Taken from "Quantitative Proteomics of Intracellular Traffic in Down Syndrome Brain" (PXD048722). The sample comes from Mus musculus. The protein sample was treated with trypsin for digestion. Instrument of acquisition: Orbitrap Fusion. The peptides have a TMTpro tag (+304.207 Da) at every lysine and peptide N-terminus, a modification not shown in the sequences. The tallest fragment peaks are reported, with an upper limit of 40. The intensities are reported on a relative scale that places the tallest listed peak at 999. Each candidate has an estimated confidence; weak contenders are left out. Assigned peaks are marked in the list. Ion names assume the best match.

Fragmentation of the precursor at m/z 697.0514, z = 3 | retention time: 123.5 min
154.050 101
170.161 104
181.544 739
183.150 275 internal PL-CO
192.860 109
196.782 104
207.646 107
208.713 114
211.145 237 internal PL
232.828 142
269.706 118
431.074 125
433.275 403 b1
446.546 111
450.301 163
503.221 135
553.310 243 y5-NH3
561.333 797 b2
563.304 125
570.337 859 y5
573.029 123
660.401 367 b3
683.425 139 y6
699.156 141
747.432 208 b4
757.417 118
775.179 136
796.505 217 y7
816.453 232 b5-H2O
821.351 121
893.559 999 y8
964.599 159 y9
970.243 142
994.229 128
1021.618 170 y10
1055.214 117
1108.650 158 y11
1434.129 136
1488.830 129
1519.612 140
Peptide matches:
1. QQVSSM(+15.99)SGAPLLPQGLR (99%)
Modified residues: oxidation on M6 | Chemical formula: C83[13C]7H154N24[15N]2O28S | Calculated monoisotopic mass: 2088.1322 Da | Precursor error: +0.1 ppm | Source protein: Microtubule-associated protein tau (Mapt, P10637) | Location: 131-147 | Taxon: Mus musculus | Precursor neutral mass: 2088.132 Da | Order not fixed by the main ion series: S5-M6, P13-R17